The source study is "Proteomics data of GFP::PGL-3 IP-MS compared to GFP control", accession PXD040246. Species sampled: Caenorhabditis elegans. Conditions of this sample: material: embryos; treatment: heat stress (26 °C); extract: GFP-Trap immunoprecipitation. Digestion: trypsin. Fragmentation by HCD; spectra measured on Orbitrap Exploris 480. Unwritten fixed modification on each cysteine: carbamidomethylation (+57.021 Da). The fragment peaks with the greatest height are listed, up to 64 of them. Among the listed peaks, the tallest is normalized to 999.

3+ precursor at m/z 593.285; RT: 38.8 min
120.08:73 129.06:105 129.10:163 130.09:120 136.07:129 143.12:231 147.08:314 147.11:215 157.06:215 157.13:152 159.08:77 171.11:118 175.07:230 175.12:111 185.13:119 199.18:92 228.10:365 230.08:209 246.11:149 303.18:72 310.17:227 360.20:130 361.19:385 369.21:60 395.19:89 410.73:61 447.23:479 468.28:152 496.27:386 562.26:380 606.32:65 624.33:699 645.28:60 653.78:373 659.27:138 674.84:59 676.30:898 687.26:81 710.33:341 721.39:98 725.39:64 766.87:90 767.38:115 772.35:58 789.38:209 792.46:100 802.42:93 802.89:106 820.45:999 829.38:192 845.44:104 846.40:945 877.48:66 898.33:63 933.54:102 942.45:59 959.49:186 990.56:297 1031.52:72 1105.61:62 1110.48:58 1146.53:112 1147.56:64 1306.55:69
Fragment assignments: 147.11 y1+ +K, 310.17 y2+ +Y, 845.44 y7+, 1031.52 y9+ +GE, 1146.53 y10+ +D, 1306.55 y11+ +C, 653.78 y11++, 710.33 y12++ +L, 766.87 y13++ +L, 175.07 b2+ +SS, 246.11 b3+ +A, 129.10 y1-H2O+, 130.09 y1-NH3+, 645.28 y11-NH3++, 157.06 b2-H2O+, 228.10 b3-H2O+, 676.30 b13-H2O++, 147.08 a2+, 136.07 Y immonium
Peptide call: SSALLCDGEHDLAVYK
P(correct): 0.99
Modified residues: only the fixed ones
Elemental formula: C76H120N20O27S
Monoisotopic mass: 1776.8352 Da
Bond coverage: 9 of 15
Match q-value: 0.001
Protein's organism: Caenorhabditis elegans
Measured neutral mass: 1776.833 Da
Order not shown by the fragments: G8-E9, H10-V14